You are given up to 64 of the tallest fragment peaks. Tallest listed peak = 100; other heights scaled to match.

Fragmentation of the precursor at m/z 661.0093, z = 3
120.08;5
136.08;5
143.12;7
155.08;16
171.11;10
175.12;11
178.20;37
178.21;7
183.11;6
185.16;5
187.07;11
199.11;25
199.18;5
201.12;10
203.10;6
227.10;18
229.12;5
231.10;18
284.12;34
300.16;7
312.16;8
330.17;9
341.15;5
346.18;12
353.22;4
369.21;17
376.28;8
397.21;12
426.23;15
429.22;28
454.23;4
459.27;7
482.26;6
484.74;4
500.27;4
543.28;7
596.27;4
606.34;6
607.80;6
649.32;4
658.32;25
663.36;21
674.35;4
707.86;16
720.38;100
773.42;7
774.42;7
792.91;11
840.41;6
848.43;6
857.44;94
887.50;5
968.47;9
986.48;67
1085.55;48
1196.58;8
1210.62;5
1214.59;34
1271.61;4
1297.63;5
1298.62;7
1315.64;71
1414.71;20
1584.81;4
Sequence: IGPEGLVTEVEHGGFLGNR (99%)
Modified residues: none; Formula: C87H137N25O28; Theoretical neutral mass: 1980.0065 Da; Bond coverage: 15 of 18; Protein: Pyruvate kinase PKLR (Pklr, P53657); Position in protein: 231-249; Order not fixed by the main ion series: I1-G2, P3-E4, G17-N18
Fragment ions: y1 at 175.12 | y3 at 346.18 | y4 at 459.27 | y5 at 606.34 | y6 at 663.36 | y7 at 720.38 | y8 at 857.44 | y8^2+ at 429.22 | y9 at 986.48 | y10 at 1085.55 | y10^2+ at 543.28 | y11 at 1214.59 | y11^2+ at 607.80 | y12 at 1315.64 | y12^2+ at 658.32 | y13 at 1414.71 | y13^2+ at 707.86 | y15 at 1584.81 | y15^2+ at 792.91 | b2 at 171.11 | b4 at 397.21 | b5 at 454.23 | y8-NH3 at 840.41 | y9-H2O at 968.47 | y9-H2O^2+ at 484.74 | y11-H2O at 1196.58 | y12-H2O at 1297.63 | y12-NH3 at 1298.62 | y12-H2O^2+ at 649.32 | y16-H2O^2+ at 848.43 | a2 at 143.12 | a4 at 369.21 | a5 at 426.23 | internal GP at 155.08 | internal VT-H2O at 183.11 | internal EG at 187.07 | internal PE-CO at 199.11 | internal VT at 201.12 | internal TE-CO at 203.10 | internal PE at 227.10 | internal EV at 229.12 | internal TE at 231.10 | internal GPE at 284.12 | internal EGL at 300.16 | internal VTE-H2O at 312.16 | internal VTE at 330.17 | internal GPEG at 341.15 | immonium F at 120.08

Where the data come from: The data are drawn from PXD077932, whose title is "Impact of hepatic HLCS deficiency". The analysed material came from Mus musculus. Recorded for this sample: run type: fraction series; material: liver; genotype: Hlcs floxed; time: 24 h fasted; tmt mix: eGFP-injected control and iCre-injected Hlcs liver knockout; fraction: 19. For digestion, trypsin was used. Instrument: Orbitrap Fusion Lumos (fragmentation by HCD).